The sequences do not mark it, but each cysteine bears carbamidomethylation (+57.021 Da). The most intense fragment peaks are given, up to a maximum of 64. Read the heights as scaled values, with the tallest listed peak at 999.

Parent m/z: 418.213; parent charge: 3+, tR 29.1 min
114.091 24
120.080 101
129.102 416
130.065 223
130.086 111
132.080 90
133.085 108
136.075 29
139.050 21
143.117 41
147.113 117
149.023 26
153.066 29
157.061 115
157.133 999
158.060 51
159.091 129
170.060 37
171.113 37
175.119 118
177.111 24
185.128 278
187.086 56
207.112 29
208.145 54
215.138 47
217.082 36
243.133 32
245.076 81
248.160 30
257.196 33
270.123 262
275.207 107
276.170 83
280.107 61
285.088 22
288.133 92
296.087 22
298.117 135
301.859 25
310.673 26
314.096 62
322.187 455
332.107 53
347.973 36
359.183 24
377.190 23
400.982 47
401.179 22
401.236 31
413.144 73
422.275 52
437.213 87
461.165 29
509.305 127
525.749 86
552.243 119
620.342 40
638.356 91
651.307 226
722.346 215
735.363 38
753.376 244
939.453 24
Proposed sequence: AIEWDESFKK
ID confidence: 0.99
Not ruled out: nothing close
Formula: C58H85N13O18; Calculated mass: 1251.6136 Da; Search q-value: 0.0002; Order not shown by the fragments: A1-I2
Fragment matches: 157.133 a2; 129.102 y1-H2O; 185.128 b2; 753.376 y6; 159.091 imm W; 509.305 y4; 147.113 y1; 130.086 y1-NH3; 275.207 y2; 120.080 imm F; 638.356 y5; 525.749 y8-H2O 2+; 314.096 DES-H2O internal; 332.107 DES internal; 422.275 y3; 620.342 y5-H2O; 735.363 y6-H2O; 257.196 y2-H2O; 310.673 y5-H2O 2+; 939.453 y7; 377.190 y6 2+

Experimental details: Proteolysis was carried out with trypsin. Instrument: Q Exactive; fragmentation: HCD.